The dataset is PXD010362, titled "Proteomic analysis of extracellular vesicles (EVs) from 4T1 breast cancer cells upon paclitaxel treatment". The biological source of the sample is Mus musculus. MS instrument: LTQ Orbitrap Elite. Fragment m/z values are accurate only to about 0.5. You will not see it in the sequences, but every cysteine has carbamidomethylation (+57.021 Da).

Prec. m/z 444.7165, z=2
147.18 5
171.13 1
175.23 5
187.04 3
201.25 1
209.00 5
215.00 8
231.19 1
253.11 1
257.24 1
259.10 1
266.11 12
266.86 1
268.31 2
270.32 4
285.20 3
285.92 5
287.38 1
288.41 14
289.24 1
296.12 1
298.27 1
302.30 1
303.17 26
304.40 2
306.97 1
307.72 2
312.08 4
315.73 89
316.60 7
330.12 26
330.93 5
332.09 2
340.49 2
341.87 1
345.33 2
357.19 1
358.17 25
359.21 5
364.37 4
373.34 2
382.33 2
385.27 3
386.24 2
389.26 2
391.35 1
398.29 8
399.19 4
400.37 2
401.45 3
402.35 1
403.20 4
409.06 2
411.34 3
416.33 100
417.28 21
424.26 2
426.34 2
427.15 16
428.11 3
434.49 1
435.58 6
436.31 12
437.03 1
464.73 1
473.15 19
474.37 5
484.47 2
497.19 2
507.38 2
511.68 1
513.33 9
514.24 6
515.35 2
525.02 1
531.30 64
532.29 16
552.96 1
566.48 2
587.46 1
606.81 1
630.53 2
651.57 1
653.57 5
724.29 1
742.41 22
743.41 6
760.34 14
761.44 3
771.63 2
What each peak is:
175.23 → y1
270.32 → y2-H2O
288.41 → y2
358.17 → b3-H2O
359.21 → b3-H2O iso1
398.29 → y3-H2O
416.33 → y3
417.28 → y3 iso1
473.15 → b4
513.33 → y4
Best hit: (+42.01)-MDSPQIR - 95%
Modifications: acetylation on the N-terminus
Molecular formula: C36H61N11O13S
Calculated mass: 887.4171 Da
Share of listed intensity explained: 31%
Cleavages seen: 4 of 6
Protein: SLIT-ROBO Rho GTPase-activating protein 2 (Srgap2, Q91Z67)
Position in protein: 914-920
Residues whose order the peaks leave open: M1-S3